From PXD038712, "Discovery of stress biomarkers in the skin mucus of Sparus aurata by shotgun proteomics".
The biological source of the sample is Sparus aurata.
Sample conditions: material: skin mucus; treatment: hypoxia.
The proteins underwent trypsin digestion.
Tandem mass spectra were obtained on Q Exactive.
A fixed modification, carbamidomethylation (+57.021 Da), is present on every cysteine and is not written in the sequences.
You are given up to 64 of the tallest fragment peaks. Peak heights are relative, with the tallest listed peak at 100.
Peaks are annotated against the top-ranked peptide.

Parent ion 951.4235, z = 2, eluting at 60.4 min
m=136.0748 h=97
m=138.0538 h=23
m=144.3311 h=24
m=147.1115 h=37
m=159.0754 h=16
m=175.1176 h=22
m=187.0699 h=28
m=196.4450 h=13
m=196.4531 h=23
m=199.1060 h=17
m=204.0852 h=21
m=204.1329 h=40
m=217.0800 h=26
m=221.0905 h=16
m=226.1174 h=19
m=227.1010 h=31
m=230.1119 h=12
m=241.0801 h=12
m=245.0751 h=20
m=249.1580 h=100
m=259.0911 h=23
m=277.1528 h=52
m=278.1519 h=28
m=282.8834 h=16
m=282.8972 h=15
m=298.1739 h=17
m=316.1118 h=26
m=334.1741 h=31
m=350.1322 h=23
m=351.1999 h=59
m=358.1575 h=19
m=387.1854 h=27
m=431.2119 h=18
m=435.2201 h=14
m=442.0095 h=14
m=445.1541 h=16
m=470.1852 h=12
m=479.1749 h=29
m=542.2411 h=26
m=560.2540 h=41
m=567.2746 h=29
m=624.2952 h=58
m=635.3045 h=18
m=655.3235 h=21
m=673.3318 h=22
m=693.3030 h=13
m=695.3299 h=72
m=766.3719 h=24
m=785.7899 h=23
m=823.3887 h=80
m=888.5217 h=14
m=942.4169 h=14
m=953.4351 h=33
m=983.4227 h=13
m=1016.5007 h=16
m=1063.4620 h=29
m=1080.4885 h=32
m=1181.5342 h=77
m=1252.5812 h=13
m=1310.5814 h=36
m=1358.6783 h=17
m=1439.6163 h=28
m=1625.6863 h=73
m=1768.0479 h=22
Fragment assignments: 147.11 [y1], 204.13 [y2], 351.20 [y3], 567.27 [y5], 624.30 [y6], 695.33 [y7], 766.37 [y8], 823.39 [y9], 1080.49 [y11], 1181.53 [y12], 1310.58 [y13], 1439.62 [y14], 1625.69 [y16], 277.15 [b2], 334.17 [b3], 1063.46 [y11-NH3], 249.16 [a2], 942.42 [precursor-H2O(2+)], 159.08 [internal GE-CO], 187.07 [internal GE], 217.08 [internal SE], 221.09 [internal YG], 230.11 [internal TQ], 241.08 [internal EE-H2O], 259.09 [internal EE], 316.11 [internal GEE], 350.13 [internal YGE], 445.15 [internal GEEE], 479.17 [internal YGEE], 136.07 [imm(Y)]
Leading candidate: IYGEEETQEGAAGSEFGK
Probability: 0.99
Runners-up: -
Calculated mass: 1900.8327 Da; Precursor error: -0.1 ppm; Matched intensity: 64%; Backbone bonds with an ion: 14 of 17; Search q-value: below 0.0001; Species: Sparus aurata; Order not fixed by the main ion series: I1-Y2, Q8-E9, S14-E15